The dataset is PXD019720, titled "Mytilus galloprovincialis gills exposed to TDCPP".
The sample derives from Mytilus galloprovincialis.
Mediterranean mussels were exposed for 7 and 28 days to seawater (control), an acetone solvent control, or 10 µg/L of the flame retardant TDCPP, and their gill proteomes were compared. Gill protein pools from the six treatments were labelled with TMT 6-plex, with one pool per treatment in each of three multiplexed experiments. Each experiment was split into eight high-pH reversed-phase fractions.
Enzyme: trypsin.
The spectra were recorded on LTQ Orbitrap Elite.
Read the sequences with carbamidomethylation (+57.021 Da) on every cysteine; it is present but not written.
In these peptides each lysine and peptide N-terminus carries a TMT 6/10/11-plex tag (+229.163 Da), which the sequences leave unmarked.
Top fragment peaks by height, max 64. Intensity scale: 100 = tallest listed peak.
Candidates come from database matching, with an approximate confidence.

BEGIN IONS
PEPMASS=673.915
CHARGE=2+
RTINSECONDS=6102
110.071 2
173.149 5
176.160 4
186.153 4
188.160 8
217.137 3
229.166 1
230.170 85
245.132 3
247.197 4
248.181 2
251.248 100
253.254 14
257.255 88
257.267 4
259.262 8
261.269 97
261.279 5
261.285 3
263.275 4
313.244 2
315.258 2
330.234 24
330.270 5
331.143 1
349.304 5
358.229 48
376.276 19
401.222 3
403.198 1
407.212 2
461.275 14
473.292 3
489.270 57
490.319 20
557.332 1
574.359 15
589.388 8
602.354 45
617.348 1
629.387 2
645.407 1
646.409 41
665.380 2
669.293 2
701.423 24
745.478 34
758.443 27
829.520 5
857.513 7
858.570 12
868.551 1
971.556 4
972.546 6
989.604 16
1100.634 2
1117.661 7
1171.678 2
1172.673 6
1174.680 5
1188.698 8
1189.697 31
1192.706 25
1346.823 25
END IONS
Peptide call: QMIVGVNK
ID confidence: high
Monoisotopic mass: 1345.8157 Da | Intensity explained: 54% | Backbone bonds with an ion: 7 of 7 | Observed mass: 1345.815 Da | Order taken from the database: none
Labelled peaks: y1 at 376.276, y2 at 490.319, y3 at 589.388, y4 at 646.409, y5 at 745.478, y6 at 858.570, y7 at 989.604, b1 at 358.229, b2 at 489.270, b3 at 602.354, b4 at 701.423, b5 at 758.443, b6 at 857.513, b7 at 971.556, y2-NH3 at 473.292, y4-NH3 at 629.387, a1 at 330.234, a2 at 461.275, a3 at 574.359, a6 at 829.520, precursor at 1346.823, internal MI-CO at 217.137, internal MI at 245.132, internal MIVG at 401.222, cleaved tag at 230.170